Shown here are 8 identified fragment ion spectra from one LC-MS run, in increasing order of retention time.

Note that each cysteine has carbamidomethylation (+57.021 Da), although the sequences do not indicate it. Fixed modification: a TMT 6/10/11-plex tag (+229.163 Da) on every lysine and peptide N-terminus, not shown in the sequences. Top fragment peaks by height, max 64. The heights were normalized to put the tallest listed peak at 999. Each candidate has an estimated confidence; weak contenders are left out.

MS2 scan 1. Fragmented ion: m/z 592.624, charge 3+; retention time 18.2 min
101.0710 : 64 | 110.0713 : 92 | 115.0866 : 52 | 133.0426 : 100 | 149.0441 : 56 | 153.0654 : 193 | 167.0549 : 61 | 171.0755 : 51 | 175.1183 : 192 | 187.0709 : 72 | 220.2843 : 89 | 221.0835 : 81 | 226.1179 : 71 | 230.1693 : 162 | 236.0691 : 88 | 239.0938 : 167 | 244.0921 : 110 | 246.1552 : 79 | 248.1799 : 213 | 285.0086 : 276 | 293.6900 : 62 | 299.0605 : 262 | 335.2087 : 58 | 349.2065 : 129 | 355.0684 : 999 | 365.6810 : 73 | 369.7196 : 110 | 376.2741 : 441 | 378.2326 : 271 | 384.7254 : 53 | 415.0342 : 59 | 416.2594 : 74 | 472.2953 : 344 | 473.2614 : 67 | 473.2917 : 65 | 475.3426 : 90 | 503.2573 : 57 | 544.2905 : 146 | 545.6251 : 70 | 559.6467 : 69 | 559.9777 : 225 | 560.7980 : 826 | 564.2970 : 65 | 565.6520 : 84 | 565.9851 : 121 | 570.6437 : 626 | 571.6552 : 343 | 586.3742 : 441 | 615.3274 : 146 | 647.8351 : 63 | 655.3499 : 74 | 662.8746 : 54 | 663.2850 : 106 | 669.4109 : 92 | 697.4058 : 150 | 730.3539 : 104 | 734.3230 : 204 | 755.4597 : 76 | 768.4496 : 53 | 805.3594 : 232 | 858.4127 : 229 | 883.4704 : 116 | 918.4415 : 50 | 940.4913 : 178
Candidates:
1. QDAADQLAACQEAR [secure]
Chemical formula: C68[13C]4H119N22[15N]O27S
Share of listed intensity explained: 18%
Neutral mass: 1774.850 Da
Fragment matches:
  175.1183 y1
  246.1552 y2
  503.2573 y4
  663.2850 y5
  734.3230 y6
  805.3594 y7
  918.4415 y8
  544.2905 b3
  615.3274 b4
  730.3539 b5
  858.4127 b6
  101.0710 imm(Q)
  133.0426 imm(C(cam))
  230.1693 tag ion

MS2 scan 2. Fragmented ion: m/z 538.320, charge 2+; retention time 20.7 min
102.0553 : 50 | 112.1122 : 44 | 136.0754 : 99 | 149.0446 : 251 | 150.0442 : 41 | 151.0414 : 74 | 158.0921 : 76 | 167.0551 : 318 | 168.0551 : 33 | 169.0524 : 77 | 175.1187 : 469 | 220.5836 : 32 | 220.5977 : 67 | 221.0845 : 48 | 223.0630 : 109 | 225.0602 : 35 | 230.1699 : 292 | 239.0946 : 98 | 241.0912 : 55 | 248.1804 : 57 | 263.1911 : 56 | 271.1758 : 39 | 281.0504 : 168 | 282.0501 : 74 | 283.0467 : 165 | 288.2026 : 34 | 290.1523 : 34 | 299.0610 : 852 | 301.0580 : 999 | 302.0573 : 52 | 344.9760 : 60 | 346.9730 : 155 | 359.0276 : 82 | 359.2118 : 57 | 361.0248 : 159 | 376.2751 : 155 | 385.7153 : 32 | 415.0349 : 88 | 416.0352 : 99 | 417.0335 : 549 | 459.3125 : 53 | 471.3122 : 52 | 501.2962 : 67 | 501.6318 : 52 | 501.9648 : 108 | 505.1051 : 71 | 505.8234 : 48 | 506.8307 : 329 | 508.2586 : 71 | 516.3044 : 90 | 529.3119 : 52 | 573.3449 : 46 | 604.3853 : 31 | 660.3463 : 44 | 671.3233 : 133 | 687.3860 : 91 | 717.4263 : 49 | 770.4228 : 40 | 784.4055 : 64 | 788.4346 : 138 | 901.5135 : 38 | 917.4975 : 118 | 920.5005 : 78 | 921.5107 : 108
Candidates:
1. ETLNTLR [probable]
Chemical formula: C43[13C]4H83N12[15N]O15
Share of listed intensity explained: 18%
Neutral mass: 1074.625 Da
Fragment matches:
  175.1187 y1
  288.2026 y2
  717.4263 y6
  359.2118 b1
  573.3449 b3
  687.3860 b4
  788.4346 b5
  901.5135 b6
  158.0921 y1-NH3
  271.1758 y2-NH3
  770.4228 b5-H2O
  529.3119 prec-H2O++
  102.0553 imm(E)
  230.1699 tag ion

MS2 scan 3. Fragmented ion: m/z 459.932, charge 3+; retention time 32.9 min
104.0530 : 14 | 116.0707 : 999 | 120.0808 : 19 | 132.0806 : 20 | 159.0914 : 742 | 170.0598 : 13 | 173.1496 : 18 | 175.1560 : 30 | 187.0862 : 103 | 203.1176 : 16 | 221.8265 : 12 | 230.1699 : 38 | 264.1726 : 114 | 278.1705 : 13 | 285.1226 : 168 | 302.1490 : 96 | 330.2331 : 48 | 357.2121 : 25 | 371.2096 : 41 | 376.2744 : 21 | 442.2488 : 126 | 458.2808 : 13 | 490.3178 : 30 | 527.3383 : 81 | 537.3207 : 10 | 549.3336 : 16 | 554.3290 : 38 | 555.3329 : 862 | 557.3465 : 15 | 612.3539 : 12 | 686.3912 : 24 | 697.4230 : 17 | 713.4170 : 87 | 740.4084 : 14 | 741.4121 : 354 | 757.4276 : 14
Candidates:
1. DIVEAMNK [probable]
Chemical formula: C54[13C]8H106N12[15N]2O18S
Share of listed intensity explained: 4%
Neutral mass: 1376.774 Da
Fragment matches:
  376.2744 y1
  490.3178 y2
  458.2808 b2
  557.3465 b3
  686.3912 b4
  757.4276 b5
  104.0530 imm(M)
  230.1699 tag ion

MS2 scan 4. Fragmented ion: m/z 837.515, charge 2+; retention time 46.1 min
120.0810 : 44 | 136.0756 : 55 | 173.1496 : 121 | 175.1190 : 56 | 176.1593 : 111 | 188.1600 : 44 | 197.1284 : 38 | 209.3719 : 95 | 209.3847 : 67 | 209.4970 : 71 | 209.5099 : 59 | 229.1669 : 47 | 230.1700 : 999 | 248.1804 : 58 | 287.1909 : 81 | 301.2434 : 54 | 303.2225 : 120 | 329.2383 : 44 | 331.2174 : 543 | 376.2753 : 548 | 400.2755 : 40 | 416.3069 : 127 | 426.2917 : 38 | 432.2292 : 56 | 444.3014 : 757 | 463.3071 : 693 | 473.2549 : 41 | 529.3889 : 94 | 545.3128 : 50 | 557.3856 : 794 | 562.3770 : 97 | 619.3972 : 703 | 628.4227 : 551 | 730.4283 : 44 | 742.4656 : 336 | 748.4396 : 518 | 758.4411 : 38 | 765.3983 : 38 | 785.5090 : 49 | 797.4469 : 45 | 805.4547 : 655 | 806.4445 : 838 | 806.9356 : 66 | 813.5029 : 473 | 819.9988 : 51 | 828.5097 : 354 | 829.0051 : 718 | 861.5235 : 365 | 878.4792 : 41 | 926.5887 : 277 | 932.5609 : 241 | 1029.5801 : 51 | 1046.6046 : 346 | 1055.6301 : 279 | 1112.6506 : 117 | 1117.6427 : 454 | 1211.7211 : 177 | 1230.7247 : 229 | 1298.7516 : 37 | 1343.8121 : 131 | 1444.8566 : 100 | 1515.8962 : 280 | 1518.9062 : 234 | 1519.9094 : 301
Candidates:
1. TLLANAIEGVSK [secure]
Chemical formula: C69[13C]8H134N16[15N]2O22
Share of listed intensity explained: 74%
Neutral mass: 1673.015 Da
Fragment matches:
  376.2753 y1
  463.3071 y2
  562.3770 y3
  619.3972 y4
  748.4396 y5
  861.5235 y6
  932.5609 y7
  1046.6046 y8
  1117.6427 y9
  1230.7247 y10
  1343.8121 y11
  331.2174 b1
  444.3014 b2
  557.3856 b3
  628.4227 b4
  742.4656 b5
  813.5029 b6
  926.5887 b7
  1055.6301 b8
  1112.6506 b9
  1211.7211 b10
  1298.7516 b11
  730.4283 y5-H2O
  1029.5801 y8-NH3
  426.2917 b2-H2O
  303.2225 a1
  416.3069 a2
  529.3889 a3
  785.5090 a6
  828.5097 prec-H2O++
  829.0051 prec-NH3++
  230.1700 tag ion

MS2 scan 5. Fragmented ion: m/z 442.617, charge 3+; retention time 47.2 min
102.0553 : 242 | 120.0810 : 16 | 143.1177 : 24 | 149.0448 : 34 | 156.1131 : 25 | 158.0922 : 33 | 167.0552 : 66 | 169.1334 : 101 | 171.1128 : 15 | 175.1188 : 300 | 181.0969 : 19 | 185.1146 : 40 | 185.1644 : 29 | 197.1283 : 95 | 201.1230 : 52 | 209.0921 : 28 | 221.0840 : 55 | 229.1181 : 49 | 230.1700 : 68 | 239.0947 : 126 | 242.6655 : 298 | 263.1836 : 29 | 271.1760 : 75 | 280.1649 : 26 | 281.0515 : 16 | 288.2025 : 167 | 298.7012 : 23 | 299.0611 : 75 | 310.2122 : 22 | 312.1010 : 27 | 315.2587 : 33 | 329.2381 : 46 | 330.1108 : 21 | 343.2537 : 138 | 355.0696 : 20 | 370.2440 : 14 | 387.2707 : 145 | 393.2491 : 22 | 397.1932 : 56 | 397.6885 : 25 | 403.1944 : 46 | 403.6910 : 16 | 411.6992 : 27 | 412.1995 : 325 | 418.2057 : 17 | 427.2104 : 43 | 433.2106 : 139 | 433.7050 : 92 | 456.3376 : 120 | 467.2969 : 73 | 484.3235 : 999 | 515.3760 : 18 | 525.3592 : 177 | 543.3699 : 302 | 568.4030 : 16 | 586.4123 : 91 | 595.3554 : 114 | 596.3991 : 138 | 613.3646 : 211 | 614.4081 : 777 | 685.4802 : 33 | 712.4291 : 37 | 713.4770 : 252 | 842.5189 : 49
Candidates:
1. LLSAVEPVIR [secure]
Chemical formula: C58[13C]4H109N14[15N]O16
Share of listed intensity explained: 77%
Neutral mass: 1324.829 Da
Fragment matches:
  175.1188 y1
  288.2025 y2
  387.2707 y3
  484.3235 y4
  242.6655 y4++
  613.3646 y5
  712.4291 y6
  343.2537 b1
  456.3376 b2
  543.3699 b3
  614.4081 b4
  713.4770 b5
  842.5189 b6
  158.0922 y1-NH3
  271.1760 y2-NH3
  370.2440 y3-NH3
  467.2969 y4-NH3
  595.3554 y5-H2O
  525.3592 b3-H2O
  596.3991 b4-H2O
  315.2587 a1
  515.3760 a3
  586.4123 a4
  685.4802 a5
  143.1177 AV-CO internal
  169.1334 PV-CO internal
  171.1128 AV internal
  197.1283 PV internal
  201.1230 LS internal
  229.1181 VE internal
  310.2122 PVI internal
  102.0553 imm(E)
  230.1700 tag ion

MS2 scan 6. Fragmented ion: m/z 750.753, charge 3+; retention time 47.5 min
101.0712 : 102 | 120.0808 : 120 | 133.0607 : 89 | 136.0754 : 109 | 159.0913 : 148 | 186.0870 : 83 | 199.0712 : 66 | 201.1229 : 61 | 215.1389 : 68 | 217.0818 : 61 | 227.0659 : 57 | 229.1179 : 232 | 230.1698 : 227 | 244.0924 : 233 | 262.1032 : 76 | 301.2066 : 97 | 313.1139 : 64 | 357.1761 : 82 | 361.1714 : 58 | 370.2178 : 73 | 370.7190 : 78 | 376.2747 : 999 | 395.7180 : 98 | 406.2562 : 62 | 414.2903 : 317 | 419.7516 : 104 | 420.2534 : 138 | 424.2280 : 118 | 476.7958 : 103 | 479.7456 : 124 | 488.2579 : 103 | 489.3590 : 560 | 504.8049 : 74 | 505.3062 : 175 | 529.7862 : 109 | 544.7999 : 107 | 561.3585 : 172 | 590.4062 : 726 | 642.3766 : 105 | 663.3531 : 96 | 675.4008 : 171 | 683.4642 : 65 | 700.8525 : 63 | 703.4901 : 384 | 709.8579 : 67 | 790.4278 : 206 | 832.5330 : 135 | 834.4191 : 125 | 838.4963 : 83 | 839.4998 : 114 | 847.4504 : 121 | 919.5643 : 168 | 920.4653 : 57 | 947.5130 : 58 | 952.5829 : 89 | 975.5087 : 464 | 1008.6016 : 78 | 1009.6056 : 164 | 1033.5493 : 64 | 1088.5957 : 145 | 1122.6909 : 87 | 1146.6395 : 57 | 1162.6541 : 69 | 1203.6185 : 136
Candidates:
1. AIFNDGQLDQSELTLK [secure]
Chemical formula: C94[13C]8H166N22[15N]2O32
Share of listed intensity explained: 65%
Neutral mass: 2249.237 Da
Fragment matches:
  376.2747 y1
  489.3590 y2
  590.4062 y3
  703.4901 y4
  832.5330 y5
  919.5643 y6
  1162.6541 y8
  301.2066 b1
  414.2903 b2
  561.3585 b3
  675.4008 b4
  790.4278 b5
  847.4504 b6
  975.5087 b7
  1088.5957 b8
  1203.6185 b9
  947.5130 a7
  186.0870 GQ internal
  199.0712 SE-H2O internal
  201.1229 LD-CO internal
  215.1389 LT internal
  217.0818 SE internal
  229.1179 LD internal
  244.0924 DQ internal
  357.1761 QLD internal
  101.0712 imm(Q)
  120.0808 imm(F)
  230.1698 tag ion

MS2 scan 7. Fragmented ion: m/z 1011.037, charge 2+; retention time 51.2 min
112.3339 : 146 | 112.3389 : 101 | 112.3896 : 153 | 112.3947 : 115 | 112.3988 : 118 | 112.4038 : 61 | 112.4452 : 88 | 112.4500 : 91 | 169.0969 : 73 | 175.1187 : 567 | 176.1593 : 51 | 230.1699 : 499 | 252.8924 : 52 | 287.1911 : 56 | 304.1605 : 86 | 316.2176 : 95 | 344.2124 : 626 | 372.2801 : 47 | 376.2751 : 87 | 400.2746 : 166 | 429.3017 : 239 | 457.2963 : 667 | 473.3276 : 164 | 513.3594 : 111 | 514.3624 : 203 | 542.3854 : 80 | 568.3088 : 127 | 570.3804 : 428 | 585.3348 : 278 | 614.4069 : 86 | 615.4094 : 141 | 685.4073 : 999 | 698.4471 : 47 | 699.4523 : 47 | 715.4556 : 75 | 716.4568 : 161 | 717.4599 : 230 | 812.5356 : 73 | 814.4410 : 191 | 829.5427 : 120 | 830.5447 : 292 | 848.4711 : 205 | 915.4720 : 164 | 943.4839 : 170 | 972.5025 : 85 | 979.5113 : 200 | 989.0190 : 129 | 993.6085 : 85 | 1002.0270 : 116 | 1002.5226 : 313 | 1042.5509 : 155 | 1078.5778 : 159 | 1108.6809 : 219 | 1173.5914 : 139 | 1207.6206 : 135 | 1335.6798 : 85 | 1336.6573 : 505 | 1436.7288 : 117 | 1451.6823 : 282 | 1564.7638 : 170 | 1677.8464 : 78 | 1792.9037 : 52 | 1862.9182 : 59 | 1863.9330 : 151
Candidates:
1. NLIDYMVEQTPAIER [secure]
Chemical formula: C86[13C]4H146N21[15N]O28S
Share of listed intensity explained: 66%
Neutral mass: 2020.059 Da
Fragment matches:
  175.1187 y1
  304.1605 y2
  585.3348 y5
  814.4410 y7
  943.4839 y8
  1042.5509 y9
  1173.5914 y10
  1336.6573 y11
  1451.6823 y12
  1564.7638 y13
  1677.8464 y14
  344.2124 b1
  457.2963 b2
  570.3804 b3
  685.4073 b4
  848.4711 b5
  979.5113 b6
  1078.5778 b7
  1207.6206 b8
  1335.6798 b9
  1436.7288 b10
  568.3088 y5-NH3
  316.2176 a1
  429.3017 a2
  542.3854 a3
  1002.0270 prec-H2O++
  1002.5226 prec-NH3++
  169.0969 PA internal
  230.1699 tag ion

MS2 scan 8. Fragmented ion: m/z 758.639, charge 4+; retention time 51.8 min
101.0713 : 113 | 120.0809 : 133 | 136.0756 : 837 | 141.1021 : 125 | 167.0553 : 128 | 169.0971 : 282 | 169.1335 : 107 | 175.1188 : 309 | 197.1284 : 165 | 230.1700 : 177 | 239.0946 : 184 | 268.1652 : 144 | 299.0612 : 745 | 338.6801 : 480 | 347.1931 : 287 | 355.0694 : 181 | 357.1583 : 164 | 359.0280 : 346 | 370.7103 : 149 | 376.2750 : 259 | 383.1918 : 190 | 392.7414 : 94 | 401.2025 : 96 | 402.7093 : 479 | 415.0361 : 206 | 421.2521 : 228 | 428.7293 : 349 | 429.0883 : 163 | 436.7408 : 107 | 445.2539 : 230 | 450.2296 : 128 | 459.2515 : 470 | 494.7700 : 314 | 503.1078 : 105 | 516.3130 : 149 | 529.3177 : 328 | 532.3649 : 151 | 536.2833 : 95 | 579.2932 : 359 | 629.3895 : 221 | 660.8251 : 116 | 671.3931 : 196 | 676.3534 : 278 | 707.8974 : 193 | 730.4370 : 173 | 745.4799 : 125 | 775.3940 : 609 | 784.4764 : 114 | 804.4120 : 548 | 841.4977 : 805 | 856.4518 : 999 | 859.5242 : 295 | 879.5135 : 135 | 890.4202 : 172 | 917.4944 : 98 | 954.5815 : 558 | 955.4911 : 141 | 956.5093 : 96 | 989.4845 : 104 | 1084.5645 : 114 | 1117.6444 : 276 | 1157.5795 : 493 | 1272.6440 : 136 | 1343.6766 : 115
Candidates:
1. DIAM[+15.9949]QIAASSPVCVASTEVPQDLLDR [probable]
Chemical formula: C125[13C]4H216N33[15N]O45S2
Share of listed intensity explained: 23%
Neutral mass: 3030.527 Da
Fragment matches:
  175.1188 y1
  516.3130 y4
  856.4518 y7
  428.7293 y7++
  1084.5645 y9
  1272.6440 y11
  1343.6766 y12
  529.3177 b3
  676.3534 b4
  804.4120 b5
  917.4944 b6
  357.1583 PVC internal
  101.0713 imm(Q)
  230.1700 tag ion
Probably co-isolated: QIAELGIYPAVDPLDSTSR/3 at m/z 758.75, with y4 450.2296, b4 671.3931, y7 775.3940, b5 784.4764, b6 841.4977, y8 890.4202, b7 954.5815, y9 989.4845, b8 1117.6444, y11 1157.5795

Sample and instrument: Organism: Oceanidesulfovibrio marinus. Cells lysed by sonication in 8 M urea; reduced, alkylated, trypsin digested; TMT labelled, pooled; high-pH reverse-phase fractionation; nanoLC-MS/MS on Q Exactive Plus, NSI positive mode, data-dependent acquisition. Sample details: run type: fraction series; strain: CS1; material: cells. Enzyme: trypsin. Spectra were recorded on Q Exactive Plus using HCD fragmentation.